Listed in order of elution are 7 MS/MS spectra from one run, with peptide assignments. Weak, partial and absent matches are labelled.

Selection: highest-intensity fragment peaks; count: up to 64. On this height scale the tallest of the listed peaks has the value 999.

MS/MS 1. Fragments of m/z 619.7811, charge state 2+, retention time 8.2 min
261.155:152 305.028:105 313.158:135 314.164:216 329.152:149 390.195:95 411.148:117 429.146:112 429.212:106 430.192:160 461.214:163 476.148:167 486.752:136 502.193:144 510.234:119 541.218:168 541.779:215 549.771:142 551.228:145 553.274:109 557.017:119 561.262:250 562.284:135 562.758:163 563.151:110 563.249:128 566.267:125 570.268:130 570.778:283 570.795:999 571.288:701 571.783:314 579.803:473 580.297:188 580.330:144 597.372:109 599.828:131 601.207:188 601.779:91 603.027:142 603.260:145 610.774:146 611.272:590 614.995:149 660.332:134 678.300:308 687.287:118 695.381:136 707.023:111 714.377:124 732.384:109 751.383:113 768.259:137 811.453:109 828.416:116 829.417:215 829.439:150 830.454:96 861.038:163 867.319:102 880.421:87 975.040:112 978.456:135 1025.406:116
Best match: SRS[+79.9663]PAVNGENK, 85%; S[+79.9663]RSPAVNGENK, 15%
Formula: C46H80N17O21P | Calculated mass: 1237.5452 Da | Matched intensity: 31% | Measured neutral mass: 1237.548 Da
Explained peaks (best match): {"y2": 261.155, "b3-H3PO4": 313.158, "y3": 390.195, "y4-H2O": 429.212, "y4-NH3": 430.192, "y5": 561.262, "prec-H3PO4²⁺": 570.795, "b6-H3PO4": 580.330, "prec-H2O²⁺": 610.774, "prec-NH3²⁺": 611.272, "y6": 660.332, "b6": 678.300, "b8-H3PO4": 751.383, "y8": 828.416, "b9-H3PO4": 880.421}

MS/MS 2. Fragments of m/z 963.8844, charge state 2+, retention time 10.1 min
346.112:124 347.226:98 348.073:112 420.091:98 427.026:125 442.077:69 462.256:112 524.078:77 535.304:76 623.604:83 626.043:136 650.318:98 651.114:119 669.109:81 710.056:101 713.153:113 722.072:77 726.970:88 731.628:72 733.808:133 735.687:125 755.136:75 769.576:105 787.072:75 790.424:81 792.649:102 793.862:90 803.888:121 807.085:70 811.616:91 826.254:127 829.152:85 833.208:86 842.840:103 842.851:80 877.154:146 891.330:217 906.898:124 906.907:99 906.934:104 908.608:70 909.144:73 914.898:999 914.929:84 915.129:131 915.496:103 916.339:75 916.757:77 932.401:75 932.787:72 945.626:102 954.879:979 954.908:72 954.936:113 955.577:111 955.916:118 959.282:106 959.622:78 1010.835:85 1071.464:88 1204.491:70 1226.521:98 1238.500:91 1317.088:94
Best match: EDTDHEEKAS[+79.9663]NEDVTK, 90%
Formula: C73H116N21O38P | Calculated mass: 1925.7528 Da | Matched intensity: 31% | Measured neutral mass: 1925.754 Da
Explained peaks: {"y3": 347.226, "y4": 462.256, "y12²⁺": 733.808, "prec-H3PO4²⁺": 914.898, "prec-H2O²⁺": 954.879, "y9": 1071.464, "b11-H3PO4": 1238.500}

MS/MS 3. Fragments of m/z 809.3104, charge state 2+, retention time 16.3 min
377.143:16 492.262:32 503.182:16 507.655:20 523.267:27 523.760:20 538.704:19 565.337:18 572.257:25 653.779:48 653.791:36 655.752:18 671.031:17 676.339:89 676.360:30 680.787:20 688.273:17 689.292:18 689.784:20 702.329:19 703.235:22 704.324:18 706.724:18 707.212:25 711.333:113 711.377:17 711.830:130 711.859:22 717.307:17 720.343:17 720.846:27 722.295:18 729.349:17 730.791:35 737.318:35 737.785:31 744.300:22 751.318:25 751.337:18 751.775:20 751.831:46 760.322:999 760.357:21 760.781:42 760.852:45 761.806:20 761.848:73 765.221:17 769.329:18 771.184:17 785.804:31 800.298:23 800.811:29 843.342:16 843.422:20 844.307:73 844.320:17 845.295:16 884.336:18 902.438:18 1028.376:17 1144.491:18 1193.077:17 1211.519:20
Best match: S[+79.9663]GSYSGRS[+79.9663]PSPYGR, 50%; SGS[+79.9663]YSGRS[+79.9663]PSPYGR, 35%; anything else, 15%
Measured neutral mass: 1616.606 Da
Explained peaks (best match): {"b4-H3PO4": 377.143, "y4": 492.262, "y10-H3PO4²⁺": 523.267, "y10²⁺": 572.257, "y11²⁺": 653.779, "y6": 676.339, "y13-NH3²⁺": 717.307, "prec-H3PO4²⁺": 760.322, "prec-H2O²⁺": 800.298, "prec-NH3²⁺": 800.811, "y7": 843.342, "b8-H3PO4": 844.307, "b10-H3PO4": 1028.376}

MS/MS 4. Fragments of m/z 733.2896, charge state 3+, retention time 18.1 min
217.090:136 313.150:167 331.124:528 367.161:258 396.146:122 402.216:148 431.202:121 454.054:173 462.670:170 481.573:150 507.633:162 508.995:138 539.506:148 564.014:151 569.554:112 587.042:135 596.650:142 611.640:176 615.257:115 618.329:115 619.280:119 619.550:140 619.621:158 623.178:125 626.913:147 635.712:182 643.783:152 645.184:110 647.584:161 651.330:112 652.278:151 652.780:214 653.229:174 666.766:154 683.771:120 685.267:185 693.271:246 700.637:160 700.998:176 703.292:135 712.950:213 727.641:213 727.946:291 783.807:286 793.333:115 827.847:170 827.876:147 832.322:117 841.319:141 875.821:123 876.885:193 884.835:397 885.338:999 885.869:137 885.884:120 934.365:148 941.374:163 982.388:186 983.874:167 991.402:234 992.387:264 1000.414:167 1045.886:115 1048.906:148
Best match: TDNVSDFSES[+79.9663]SDSENSNKR, 25%; TDNVSDFSESS[+79.9663]DSENSNKR, 25%; TDNVSDFSESSDS[+79.9663]ENSNKR, 25%; TDNVSDFS[+79.9663]ESSDSENSNKR, 15%
Measured neutral mass: 2196.847 Da
Explained peaks (best match): {"b3": 331.124, "y5": 618.329, "prec-H3PO4³⁺": 700.637, "y13²⁺": 783.807, "y14-H2O²⁺": 832.322, "y14²⁺": 841.319, "y15-H2O²⁺": 875.821, "y15²⁺": 884.835, "y16²⁺": 934.365, "y17-H2O²⁺": 982.388, "y17²⁺": 991.402, "y18²⁺": 1048.906}

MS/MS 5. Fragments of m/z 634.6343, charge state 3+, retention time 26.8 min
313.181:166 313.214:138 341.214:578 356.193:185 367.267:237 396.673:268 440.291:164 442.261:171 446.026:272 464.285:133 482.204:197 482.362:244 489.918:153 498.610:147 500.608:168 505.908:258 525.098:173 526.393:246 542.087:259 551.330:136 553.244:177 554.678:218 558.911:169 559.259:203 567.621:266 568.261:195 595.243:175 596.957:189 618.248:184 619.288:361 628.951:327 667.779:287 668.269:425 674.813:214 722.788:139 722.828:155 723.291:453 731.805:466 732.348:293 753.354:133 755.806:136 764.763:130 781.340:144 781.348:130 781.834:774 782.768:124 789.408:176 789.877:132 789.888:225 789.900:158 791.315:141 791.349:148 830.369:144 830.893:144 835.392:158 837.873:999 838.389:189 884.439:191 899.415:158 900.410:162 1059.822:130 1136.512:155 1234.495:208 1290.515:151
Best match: NILVQTPESES[+79.9663]PQSHR, 55%; NILVQTPESESPQS[+79.9663]HR, 30%; anything else, 15%
Measured neutral mass: 1900.881 Da
Explained peaks (best match): {"b3": 341.214, "b4": 440.291, "y10-H3PO4²⁺": 568.261, "prec-NH3³⁺": 628.951, "y11²⁺": 667.779, "y12-H2O²⁺": 722.788, "y12-NH3²⁺": 723.291, "y12²⁺": 731.805, "y13-H3PO4²⁺": 732.348, "y13²⁺": 781.340, "y6": 791.315, "y14²⁺": 837.873}

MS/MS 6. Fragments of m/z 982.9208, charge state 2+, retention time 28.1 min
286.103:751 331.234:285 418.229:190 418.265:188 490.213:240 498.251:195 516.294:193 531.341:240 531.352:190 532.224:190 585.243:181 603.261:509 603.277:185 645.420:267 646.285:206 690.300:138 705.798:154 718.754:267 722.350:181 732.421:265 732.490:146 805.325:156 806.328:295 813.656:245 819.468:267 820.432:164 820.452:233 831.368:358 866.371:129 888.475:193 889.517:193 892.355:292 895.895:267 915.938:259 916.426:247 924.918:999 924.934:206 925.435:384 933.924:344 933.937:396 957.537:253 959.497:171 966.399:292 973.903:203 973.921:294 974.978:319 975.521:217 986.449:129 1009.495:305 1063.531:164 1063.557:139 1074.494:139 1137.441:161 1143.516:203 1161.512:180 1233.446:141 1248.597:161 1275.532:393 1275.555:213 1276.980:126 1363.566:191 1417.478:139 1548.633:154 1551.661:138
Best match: SSELDASDSSS[+79.9663]SSNLSLAK, 75%; SSELDASDSSSS[+79.9663]SNLSLAK, 15%; SSELDASDSS[+79.9663]SSSNLSLAK, 5%
Measured neutral mass: 1963.827 Da
Explained peaks (best match): {"b3-H2O": 286.103, "y3": 331.234, "y4": 418.265, "y5": 531.352, "b5": 532.224, "b6-H2O": 585.243, "b6": 603.261, "b7": 690.300, "y7": 732.421, "b8": 805.325, "y8": 819.468, "y16²⁺": 831.368, "y9-H3PO4": 888.475, "b9": 892.355, "y17²⁺": 895.895, "prec-H3PO4²⁺": 933.937, "prec-H2O²⁺": 973.921, "y10-H3PO4": 975.521, "y9": 986.449, "y12": 1275.555, "b14-NH3": 1417.478, "y15": 1548.633}

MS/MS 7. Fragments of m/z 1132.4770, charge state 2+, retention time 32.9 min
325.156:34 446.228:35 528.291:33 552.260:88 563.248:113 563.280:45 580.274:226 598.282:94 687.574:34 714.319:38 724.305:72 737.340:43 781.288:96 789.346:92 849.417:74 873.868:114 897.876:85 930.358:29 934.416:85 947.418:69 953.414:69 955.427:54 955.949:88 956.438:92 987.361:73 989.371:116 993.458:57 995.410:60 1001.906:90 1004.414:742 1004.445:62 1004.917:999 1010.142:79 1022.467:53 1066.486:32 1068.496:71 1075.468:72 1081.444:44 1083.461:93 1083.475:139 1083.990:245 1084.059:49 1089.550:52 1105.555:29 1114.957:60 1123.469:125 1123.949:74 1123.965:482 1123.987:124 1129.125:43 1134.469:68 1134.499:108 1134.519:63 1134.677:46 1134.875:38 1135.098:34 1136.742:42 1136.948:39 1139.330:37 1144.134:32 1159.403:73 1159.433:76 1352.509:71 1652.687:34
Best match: QQPPEPEWIGDGESTS[+79.9663]PSDK, 60%; QQPPEPEWIGDGES[+79.9663]TSPSDK, 15%; QQPPEPEWIGDGEST[+79.9663]SPSDK, 10%; anything else, 15%
Measured neutral mass: 2262.939 Da
Explained peaks (best match): {"y4": 446.228, "b5-NH3": 563.248, "b5": 580.274, "b7-NH3": 789.346, "y8": 930.358, "y18-H3PO4²⁺": 955.427, "y9": 987.361, "y18-H2O²⁺": 995.410, "y18²⁺": 1004.414, "y18²⁺ isotope": 1004.917, "prec-H3PO4²⁺": 1083.475, "prec-H2O²⁺": 1123.469, "prec-NH3²⁺": 1123.965, "y11": 1159.403}

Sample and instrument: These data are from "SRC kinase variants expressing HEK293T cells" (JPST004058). Species: Homo sapiens. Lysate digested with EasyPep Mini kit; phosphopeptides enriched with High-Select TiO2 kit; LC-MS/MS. The protease used was trypsin.